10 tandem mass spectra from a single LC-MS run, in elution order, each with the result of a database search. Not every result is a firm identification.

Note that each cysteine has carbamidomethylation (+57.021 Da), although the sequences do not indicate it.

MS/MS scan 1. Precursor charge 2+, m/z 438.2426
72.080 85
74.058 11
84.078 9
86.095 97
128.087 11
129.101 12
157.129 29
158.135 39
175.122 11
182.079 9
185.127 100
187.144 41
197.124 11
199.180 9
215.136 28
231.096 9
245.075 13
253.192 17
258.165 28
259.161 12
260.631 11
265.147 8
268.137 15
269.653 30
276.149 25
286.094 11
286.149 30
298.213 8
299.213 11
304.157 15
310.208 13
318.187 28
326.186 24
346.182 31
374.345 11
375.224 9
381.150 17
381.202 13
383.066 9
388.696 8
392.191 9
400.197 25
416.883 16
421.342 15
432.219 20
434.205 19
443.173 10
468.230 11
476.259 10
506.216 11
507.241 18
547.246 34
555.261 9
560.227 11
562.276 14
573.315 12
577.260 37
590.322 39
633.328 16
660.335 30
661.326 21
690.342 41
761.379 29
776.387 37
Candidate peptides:
#1 LTLDEQR isolated at M+1: probable, 90%
Peak labels: 86.095 immonium L/I, 175.122 y1, 187.144 a2, 215.136 b2, 286.149 y2-NH3, 310.208 b3-H2O, 432.219 y3, 547.246 y4, 660.335 y5, 761.379 y6

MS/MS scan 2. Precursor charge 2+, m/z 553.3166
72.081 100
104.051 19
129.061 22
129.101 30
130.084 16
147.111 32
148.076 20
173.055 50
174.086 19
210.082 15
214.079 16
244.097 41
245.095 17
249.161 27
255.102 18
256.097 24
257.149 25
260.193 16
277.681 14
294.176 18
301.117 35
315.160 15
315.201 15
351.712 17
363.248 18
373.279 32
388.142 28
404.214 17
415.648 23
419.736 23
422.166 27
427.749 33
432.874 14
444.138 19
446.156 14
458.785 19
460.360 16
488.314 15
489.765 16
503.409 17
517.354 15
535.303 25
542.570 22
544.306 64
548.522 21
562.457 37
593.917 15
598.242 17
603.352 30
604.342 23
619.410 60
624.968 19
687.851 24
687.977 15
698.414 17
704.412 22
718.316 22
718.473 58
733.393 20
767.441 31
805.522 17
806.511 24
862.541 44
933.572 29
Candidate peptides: unassigned

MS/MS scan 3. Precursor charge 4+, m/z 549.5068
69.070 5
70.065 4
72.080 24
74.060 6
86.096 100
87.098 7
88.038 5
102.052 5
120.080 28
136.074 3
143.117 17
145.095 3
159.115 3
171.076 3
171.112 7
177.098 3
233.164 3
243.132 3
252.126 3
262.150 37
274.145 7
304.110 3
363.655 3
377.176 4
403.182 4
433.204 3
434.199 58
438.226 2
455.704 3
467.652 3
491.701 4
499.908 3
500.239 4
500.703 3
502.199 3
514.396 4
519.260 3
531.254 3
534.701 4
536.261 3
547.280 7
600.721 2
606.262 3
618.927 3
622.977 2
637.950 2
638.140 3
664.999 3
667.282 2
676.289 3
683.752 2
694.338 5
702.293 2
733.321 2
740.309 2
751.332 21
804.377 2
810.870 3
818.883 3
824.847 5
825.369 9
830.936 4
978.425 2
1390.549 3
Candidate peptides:
#1 GILGYTEEDVVSTDFIGDSR plus a sodium ion in place of a proton (+21.982 Da), site not determined: uncertain, 40%
Peak labels: 72.080 immonium V, 74.060 immonium T, 86.096 immonium L/I, 87.098 immonium L/I isotope, 88.038 immonium D, 120.080 immonium F, 136.074 immonium Y, 143.117 a2, 171.112 b2, 262.150 y2, 274.145 y5++, 377.176 y3, 403.182 VSTD internal, 433.204 DFIG internal, 434.199 y4, 547.280 y5

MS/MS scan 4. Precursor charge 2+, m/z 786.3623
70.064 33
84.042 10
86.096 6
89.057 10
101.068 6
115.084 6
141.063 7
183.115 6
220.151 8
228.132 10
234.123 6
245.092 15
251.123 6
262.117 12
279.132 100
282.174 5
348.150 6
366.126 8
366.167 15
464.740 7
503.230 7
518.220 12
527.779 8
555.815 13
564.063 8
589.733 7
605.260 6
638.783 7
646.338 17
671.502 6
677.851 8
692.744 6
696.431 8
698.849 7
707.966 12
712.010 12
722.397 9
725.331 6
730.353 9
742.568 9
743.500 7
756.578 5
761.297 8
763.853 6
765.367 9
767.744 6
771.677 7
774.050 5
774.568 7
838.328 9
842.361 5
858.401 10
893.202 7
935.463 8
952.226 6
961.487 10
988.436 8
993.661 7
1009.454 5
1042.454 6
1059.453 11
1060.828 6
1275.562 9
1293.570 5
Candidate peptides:
#1 NIQTCLEEAFSPY: favoured, 65%
Peak labels: 70.064 immonium P, 86.096 immonium L/I, 228.132 b2, 279.132 y2, 348.150 y3-H2O, 366.167 y3, 503.230 IQTC internal, 730.353 b6, 842.361 y7, 988.436 b8, 1042.454 b9-NH3, 1275.562 b11-H2O, 1293.570 b11

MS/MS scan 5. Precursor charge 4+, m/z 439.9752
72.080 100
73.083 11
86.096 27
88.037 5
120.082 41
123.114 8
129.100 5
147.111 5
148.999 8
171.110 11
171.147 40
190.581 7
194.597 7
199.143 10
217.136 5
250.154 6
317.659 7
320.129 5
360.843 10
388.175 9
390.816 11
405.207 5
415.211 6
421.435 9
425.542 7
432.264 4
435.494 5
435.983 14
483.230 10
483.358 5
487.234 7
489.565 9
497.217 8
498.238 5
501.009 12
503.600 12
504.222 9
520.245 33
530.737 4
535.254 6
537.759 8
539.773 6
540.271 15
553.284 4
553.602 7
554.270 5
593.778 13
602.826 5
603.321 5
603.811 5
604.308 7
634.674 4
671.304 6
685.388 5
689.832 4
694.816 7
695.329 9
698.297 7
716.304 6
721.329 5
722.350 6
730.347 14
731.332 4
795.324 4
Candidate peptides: unidentified

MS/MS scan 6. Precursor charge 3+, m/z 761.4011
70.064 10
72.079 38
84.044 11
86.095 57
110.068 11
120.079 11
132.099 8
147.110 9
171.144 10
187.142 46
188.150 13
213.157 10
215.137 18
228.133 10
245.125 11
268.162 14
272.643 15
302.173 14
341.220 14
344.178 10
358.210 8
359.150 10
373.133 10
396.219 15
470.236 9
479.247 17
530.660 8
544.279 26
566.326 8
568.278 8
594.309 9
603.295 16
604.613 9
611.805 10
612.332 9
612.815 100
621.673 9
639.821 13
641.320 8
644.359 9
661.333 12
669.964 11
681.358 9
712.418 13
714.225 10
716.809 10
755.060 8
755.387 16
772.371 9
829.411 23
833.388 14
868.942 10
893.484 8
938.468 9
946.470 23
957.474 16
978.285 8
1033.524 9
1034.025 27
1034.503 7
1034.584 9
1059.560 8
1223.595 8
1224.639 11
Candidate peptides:
#1 IVQEMTEIIPGLQGDIPANSR isolated at M+1: favoured, 70%
Peak labels: 70.064 immonium P, 72.079 immonium V, 84.044 immonium E-H2O, 86.095 immonium L/I, 213.157 b2, 228.133 VQ internal, 245.125 y2-NH3, 268.162 IPG internal, 272.643 y5++, 341.220 b3, 344.178 TEI internal, 396.219 PGLQ internal, 470.236 y9-H2O++, 479.247 y9++, 544.279 y5, 612.815 y12++, 755.060 p-H2O+++, 755.387 p-NH3+++, 829.411 y8, 957.474 y9, 1224.639 y12

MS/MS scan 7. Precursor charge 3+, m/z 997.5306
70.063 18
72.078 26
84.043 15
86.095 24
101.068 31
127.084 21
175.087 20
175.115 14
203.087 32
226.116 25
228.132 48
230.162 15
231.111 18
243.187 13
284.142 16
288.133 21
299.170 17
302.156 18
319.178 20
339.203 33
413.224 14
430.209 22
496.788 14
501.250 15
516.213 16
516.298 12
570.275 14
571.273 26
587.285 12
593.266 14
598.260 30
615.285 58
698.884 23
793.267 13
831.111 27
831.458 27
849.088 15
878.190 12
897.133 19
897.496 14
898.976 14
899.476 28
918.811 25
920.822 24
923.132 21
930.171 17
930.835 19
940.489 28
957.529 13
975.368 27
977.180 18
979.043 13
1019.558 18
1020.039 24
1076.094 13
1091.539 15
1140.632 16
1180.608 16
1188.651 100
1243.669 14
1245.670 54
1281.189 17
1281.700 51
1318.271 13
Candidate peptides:
#1 AMVQANPQILQPMLQE(me)LGKQNPQLMR: outside chance, 30%
#2 AMVQANPQILQPMLQELGK(me)QNPQLMR: outside chance, 10%
The peaks do not settle the modification site.
Peak labels for the leading candidate: 70.063 immonium P, 72.078 immonium V, 86.095 immonium L/I, 175.087 a2, 203.087 b2, 284.142 b3-H2O, 299.170 VQA internal, 302.156 b3, 339.203 PQI internal, 430.209 b4, 501.250 b5, 598.260 b6-NH3, 615.285 b6, 898.976 y15++, 899.476 y15++ isotope, 930.171 y24+++, 1019.558 y17++, 1076.094 y18++, 1188.651 y20++, 1245.670 y21++, 1281.189 y22++, 1281.700 y22++ isotope

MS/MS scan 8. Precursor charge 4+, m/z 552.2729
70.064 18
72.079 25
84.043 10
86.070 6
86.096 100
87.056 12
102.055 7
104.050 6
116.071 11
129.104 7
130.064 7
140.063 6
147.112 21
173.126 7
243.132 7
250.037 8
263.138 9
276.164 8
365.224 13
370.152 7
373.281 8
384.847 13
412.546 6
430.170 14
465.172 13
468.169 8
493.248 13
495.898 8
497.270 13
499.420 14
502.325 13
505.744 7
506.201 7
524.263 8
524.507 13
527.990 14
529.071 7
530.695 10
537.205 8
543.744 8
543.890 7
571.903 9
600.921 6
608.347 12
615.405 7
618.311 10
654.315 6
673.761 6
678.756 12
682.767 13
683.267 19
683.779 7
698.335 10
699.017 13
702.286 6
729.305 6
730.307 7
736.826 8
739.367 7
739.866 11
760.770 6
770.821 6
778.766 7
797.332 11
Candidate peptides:
#1 NPSADMLLEPEELNLELIK + a calcium ion in place of two protons (+37.947 Da) (site open): uncertain, 40%
Peak labels: 70.064 immonium P, 84.043 immonium E-H2O, 86.096 immonium L/I, 87.056 a1, 102.055 immonium E, 104.050 immonium M, 147.112 y1, 365.224 y6++, 373.281 y3, 468.169 b5-NH3, 502.325 y4, 615.405 y5, 618.311 y10++, 739.367 y12++, 739.866 y12++ isotope

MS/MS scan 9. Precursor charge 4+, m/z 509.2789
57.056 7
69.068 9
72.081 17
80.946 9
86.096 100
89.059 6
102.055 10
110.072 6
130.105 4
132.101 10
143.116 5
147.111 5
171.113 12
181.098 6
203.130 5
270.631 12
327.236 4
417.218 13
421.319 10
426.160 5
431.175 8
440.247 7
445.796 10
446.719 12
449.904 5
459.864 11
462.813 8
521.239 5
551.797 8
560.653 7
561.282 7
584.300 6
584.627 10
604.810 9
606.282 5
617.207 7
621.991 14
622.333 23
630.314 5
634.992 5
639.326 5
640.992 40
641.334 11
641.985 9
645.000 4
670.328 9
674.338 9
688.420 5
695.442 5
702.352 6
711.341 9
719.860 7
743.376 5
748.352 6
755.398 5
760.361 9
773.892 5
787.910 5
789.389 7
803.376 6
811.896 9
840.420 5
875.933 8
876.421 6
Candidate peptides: unassigned

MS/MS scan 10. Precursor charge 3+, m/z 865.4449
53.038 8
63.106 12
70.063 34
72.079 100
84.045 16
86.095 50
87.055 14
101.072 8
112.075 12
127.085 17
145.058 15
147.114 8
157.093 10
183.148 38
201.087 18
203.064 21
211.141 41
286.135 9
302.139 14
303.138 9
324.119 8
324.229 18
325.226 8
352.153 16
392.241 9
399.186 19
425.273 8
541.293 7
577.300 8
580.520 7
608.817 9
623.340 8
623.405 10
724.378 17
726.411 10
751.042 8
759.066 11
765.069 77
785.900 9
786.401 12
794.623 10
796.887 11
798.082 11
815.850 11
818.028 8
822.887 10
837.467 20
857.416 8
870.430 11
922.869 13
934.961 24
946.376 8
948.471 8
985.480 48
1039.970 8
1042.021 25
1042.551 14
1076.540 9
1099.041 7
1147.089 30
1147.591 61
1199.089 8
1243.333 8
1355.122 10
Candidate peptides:
#1 SDVPIITPNELAEADGLLFGFPTR with a sodium ion in place of a proton (+21.982 Da) (unlocalised): uncertain, 40%
Peak labels: 70.063 immonium P, 72.079 immonium V, 84.045 immonium E-H2O, 86.095 immonium L/I, 87.055 immonium N, 203.064 b2, 302.139 b3, 324.229 PII internal, 399.186 b4, 425.273 PIIT internal, 577.300 y5, 724.378 y6, 726.411 b7, 798.082 y22+++, 837.467 y7, 934.961 y17++, 985.480 y18++, 1042.021 y19++, 1147.089 y21++, 1147.591 y21++ isotope

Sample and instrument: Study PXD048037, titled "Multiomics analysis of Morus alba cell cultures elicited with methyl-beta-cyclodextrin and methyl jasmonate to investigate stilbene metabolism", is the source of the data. The biological source of the sample is Morus alba. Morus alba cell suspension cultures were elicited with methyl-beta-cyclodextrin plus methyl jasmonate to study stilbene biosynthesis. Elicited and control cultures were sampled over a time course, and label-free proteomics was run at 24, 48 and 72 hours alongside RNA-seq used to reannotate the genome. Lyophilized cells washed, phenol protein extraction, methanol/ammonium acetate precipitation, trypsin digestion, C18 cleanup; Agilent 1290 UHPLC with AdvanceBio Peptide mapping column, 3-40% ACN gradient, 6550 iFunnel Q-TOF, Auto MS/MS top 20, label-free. Conditions of this sample: material: suspension culture cells; extract: total protein, phenol extraction, tryptic digest; treatment: control (unelicited); time: 24 h. enzyme=trypsin. The peptide ions were fragmented by CID; the mass spectrometer was 6550 iFunnel Q-TOF LC/MS.